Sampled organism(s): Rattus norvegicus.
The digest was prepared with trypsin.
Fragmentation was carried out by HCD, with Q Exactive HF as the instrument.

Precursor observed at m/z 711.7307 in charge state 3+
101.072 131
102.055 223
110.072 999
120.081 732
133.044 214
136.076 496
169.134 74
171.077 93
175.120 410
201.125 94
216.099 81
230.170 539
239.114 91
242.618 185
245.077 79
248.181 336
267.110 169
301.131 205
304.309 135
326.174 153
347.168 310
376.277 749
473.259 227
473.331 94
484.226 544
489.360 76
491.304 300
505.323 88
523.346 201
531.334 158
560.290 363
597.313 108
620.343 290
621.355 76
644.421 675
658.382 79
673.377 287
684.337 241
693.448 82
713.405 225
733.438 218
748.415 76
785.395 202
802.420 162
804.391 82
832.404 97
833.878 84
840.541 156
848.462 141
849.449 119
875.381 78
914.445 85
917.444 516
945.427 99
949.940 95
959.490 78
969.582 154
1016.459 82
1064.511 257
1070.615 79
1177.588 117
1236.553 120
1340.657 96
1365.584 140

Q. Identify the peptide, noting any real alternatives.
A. [TMT6plex]-TSLLPVETSQDLEDK[TMT6plex] 0.99

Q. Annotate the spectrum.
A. Imm-Q at 101.07 | Imm-E at 102.06 | intact tag at 230.17 | internal-PVE at 326.17 | y1 at 376.28 | y2 at 491.30 | b3 at 531.33 | y3 at 620.34 | b4 at 644.42 | y4 at 733.44 | b6 at 840.54 | y5 at 848.46 | y6-NH3 at 959.49 | b7 at 969.58 | b8 at 1070.62

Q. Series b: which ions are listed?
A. b3, b4, b6, b7 and b8.